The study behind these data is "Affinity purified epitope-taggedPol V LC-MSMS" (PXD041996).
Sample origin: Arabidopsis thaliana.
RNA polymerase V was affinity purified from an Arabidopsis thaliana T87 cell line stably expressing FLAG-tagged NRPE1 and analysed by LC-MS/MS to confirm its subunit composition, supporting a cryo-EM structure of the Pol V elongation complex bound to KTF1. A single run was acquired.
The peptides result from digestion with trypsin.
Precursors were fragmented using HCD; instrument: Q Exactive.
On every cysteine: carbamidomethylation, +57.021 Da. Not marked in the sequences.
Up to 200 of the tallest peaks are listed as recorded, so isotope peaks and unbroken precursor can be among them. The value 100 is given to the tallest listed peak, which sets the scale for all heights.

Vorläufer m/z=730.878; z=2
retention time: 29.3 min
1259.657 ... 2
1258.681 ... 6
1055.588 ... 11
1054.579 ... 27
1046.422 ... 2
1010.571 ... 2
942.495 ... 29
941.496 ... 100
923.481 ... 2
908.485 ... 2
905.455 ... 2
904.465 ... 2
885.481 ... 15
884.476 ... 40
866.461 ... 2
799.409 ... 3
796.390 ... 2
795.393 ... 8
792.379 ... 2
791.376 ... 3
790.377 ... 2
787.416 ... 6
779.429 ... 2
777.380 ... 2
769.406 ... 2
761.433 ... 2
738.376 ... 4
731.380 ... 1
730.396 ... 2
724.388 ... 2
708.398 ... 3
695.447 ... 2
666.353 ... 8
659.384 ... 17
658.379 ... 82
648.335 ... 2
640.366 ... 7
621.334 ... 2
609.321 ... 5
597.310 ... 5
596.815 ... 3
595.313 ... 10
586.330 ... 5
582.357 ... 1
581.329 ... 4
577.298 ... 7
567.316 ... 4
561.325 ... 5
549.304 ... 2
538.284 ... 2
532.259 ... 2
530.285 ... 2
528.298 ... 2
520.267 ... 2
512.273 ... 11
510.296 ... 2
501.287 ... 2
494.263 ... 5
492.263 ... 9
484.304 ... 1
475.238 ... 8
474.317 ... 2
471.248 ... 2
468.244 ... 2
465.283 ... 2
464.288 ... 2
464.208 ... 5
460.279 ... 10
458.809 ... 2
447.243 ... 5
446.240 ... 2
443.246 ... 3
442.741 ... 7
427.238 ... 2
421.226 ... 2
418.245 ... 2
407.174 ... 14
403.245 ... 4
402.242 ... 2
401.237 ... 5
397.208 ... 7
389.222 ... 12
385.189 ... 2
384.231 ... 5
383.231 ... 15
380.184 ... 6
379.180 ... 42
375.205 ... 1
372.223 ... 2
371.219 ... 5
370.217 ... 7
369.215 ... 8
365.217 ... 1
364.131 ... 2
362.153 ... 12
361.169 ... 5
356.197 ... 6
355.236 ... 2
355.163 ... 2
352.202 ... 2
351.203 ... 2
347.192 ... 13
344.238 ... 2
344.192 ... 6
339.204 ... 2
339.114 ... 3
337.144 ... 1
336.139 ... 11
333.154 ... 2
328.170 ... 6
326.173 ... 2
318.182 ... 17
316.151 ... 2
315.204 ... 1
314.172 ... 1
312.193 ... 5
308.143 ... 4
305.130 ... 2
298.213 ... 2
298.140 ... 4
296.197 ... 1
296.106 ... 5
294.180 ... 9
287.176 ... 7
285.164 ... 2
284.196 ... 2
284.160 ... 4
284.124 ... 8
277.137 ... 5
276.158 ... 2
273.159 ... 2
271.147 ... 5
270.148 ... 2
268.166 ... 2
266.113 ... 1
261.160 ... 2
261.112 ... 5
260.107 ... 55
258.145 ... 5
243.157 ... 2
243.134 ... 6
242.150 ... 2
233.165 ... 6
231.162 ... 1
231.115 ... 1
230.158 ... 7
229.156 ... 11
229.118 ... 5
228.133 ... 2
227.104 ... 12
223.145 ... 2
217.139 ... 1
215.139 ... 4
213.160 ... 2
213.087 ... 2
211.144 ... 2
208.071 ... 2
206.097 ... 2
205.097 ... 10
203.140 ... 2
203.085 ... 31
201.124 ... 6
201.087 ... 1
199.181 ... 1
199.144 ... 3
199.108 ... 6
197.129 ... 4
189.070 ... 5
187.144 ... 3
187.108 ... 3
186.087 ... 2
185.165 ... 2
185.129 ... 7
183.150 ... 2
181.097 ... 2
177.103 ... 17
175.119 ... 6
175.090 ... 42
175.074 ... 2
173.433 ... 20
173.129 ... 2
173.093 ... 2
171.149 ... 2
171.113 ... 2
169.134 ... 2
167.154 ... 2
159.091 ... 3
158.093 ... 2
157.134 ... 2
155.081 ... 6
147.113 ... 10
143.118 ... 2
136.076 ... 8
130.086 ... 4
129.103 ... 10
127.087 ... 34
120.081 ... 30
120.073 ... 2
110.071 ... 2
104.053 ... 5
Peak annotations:
ion	m/z
y1	147.11
y2	276.16
y3	347.19
y4	460.28
y5	561.33
y6	658.38
y7	787.42
y8	884.48
y8^2	442.74
y9	941.50
y9^2	471.25
y10	1054.58
y12	1258.68
b2	203.09
b3	260.11
b4	407.17
y1-18	129.10
y1-17	130.09
y2-18	258.15
y6-18	640.37
y7-18	769.41
y8-18	866.46
y9-18	923.48
a2	175.09
a4	379.18
internal-GP-28	127.09
internal-LG-28	143.12
internal-GP	155.08
internal-LA-28	157.13
internal-LG	171.11
internal-AE-28	173.09
internal-GF-28	177.10
internal-PT-18	181.10
internal-LA	185.13
internal-TL-28	187.14
internal-MG	189.07
internal-TL-18	197.13
internal-PT	199.11
internal-AE	201.09
internal-GF	205.10
internal-TL	215.14
internal-PE	227.10
internal-FL-28	233.17
internal-FL	261.16
internal-GPE-18	266.11
internal-LGP	268.17
internal-GPE	284.12
internal-PTL-18	294.18
internal-PTL	312.19
internal-LAE	314.17
internal-GFL	318.18
internal-MGF	336.14
internal-GFLG	375.21
internal-PTLA	383.23
internal-LGPE	397.21
internal-PTLAE	512.27
internal-PEPTL	538.28
Imm-M	104.05
Imm-F	120.08
b3+i	261.11
internal-MGF+i	337.14
a4+i	380.18
internal-PTLA+i	384.23
y8^2+i	443.25
y6+i	659.38
y8+i	885.48
y9+i	942.50
y10+i	1055.59
Top candidate: AMGFLGPEPTLAEK
Certainty: near certain
Molecular formula: C66H105N15O20S
Intensity explained: 66%
Backbone bonds with an ion: 12 of 13
Stretches of unproven order: A1-M2